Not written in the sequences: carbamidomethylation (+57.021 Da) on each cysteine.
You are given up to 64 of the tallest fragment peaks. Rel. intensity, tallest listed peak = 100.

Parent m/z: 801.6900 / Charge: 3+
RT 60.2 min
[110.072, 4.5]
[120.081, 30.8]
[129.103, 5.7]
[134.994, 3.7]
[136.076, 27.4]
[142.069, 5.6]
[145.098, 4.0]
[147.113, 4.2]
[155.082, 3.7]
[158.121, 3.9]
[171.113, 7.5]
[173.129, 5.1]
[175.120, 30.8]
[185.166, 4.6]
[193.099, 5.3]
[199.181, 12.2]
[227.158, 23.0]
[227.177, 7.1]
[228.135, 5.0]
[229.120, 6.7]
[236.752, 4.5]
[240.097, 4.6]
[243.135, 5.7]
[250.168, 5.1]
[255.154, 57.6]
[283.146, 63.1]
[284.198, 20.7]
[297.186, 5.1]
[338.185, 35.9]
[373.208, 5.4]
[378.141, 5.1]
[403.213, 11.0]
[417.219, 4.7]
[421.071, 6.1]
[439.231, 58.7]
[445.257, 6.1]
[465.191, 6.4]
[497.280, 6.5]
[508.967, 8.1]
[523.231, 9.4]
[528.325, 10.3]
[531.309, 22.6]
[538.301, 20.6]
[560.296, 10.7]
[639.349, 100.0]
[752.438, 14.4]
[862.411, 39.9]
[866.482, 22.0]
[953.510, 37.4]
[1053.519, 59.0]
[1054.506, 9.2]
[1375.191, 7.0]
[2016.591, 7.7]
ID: LIEAEDNMN(deam)CQMSNITVTYR
ID confidence: 0.35
Other possibilities: LIEAEDN(deam)MNCQMSNITVTYR 0.30; LIEAEDNMNCQ(deam)MSNITVTYR 0.25
The peaks do not settle the modification site.
Source protein: Small nuclear ribonucleoprotein Sm D3 (SNRPD3, P62318)
Assignments for the first candidate:
ion	m/z
immonium Y	136.076
y1	175.120
a2	199.181
b2	227.177
internal NI	228.135
internal IE	243.135
y2	338.185
y3	439.231
y4	538.301
y5	639.349
y6	752.438
y7	866.482
y8	953.510

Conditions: This one is from Homo sapiens. Proteins were proteolysed with trypsin. Ions fragmented via HCD.